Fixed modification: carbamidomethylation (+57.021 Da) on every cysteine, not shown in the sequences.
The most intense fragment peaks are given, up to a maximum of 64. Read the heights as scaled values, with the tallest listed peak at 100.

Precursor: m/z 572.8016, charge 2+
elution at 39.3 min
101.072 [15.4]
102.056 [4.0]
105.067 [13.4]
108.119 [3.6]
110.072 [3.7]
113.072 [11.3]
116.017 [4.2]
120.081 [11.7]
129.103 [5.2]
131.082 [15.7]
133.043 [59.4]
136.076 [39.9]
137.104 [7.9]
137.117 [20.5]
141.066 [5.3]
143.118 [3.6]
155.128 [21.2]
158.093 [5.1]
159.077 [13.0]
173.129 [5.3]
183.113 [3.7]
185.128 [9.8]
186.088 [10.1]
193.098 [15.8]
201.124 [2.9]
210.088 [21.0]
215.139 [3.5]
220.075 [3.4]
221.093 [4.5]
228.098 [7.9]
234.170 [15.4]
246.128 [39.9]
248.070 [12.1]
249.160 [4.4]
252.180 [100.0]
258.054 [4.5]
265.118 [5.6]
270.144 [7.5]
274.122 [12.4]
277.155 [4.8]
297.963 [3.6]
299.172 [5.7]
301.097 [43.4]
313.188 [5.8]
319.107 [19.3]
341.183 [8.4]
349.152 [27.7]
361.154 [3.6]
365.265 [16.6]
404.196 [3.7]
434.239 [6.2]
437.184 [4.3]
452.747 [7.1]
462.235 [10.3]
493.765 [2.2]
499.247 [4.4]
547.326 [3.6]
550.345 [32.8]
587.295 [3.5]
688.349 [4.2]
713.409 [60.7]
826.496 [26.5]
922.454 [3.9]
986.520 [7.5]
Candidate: ASCLYGQLPK[+8.0142] (0.99)
Mods: a heavy SILAC label on K10
Elemental formula: C44[13C]6H81N11[15N]2O15S
Monoisotopic mass: 1143.5838 Da
Share of listed intensity explained: 78%
Bonds covered: 7 of 9
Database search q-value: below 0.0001
Protein: Glutathione S-transferase P (GSTP1, P09211)
Order not fixed by the main ion series: A1-S2, G6-Q7
Peak labels:
101.072 [15.4] = imm Q
102.056 [4.0] = unassigned
105.067 [13.4] = unassigned
108.119 [3.6] = unassigned
110.072 [3.7] = unassigned
113.072 [11.3] = unassigned
116.017 [4.2] = unassigned
120.081 [11.7] = unassigned
129.103 [5.2] = unassigned
131.082 [15.7] = a2
133.043 [59.4] = imm C(cam)
136.076 [39.9] = imm Y
137.104 [7.9] = unassigned
137.117 [20.5] = y1-H2O
141.066 [5.3] = b2-H2O
143.118 [3.6] = unassigned
155.128 [21.2] = y1
158.093 [5.1] = internal GQ-CO
159.077 [13.0] = b2
173.129 [5.3] = unassigned
183.113 [3.7] = unassigned
185.128 [9.8] = unassigned
186.088 [10.1] = internal GQ
193.098 [15.8] = internal YG-CO
201.124 [2.9] = unassigned
210.088 [21.0] = unassigned
215.139 [3.5] = unassigned
220.075 [3.4] = internal SC-CO
221.093 [4.5] = internal YG
228.098 [7.9] = unassigned
234.170 [15.4] = y2-H2O
246.128 [39.9] = internal CL-CO
248.070 [12.1] = internal SC
249.160 [4.4] = internal LY-CO
252.180 [100.0] = y2
258.054 [4.5] = unassigned
265.118 [5.6] = unassigned
270.144 [7.5] = unassigned
274.122 [12.4] = internal CL
277.155 [4.8] = internal LY
297.963 [3.6] = unassigned
299.172 [5.7] = internal GQL
301.097 [43.4] = b3-H2O
313.188 [5.8] = unassigned
319.107 [19.3] = b3
341.183 [8.4] = unassigned
349.152 [27.7] = internal YGQ
361.154 [3.6] = internal SCL
365.265 [16.6] = y3
404.196 [3.7] = unassigned
434.239 [6.2] = unassigned
437.184 [4.3] = internal CLY
452.747 [7.1] = unassigned
462.235 [10.3] = internal LYGQ
493.765 [2.2] = y8++
499.247 [4.4] = unassigned
547.326 [3.6] = unassigned
550.345 [32.8] = y5
587.295 [3.5] = unassigned
688.349 [4.2] = unassigned
713.409 [60.7] = y6
826.496 [26.5] = y7
922.454 [3.9] = unassigned
986.520 [7.5] = y8

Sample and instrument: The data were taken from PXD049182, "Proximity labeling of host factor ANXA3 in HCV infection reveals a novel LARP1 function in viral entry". The sample: organism: Homo sapiens; hepatitis C virus; strain: Huh7.5; material: cell lysate streptavidin pull-down; extract: biotinylated proteins, streptavidin enrichment, in-gel trypsin digest. For digestion, trypsin was used. Fragmentation: HCD; instrument: Q Exactive.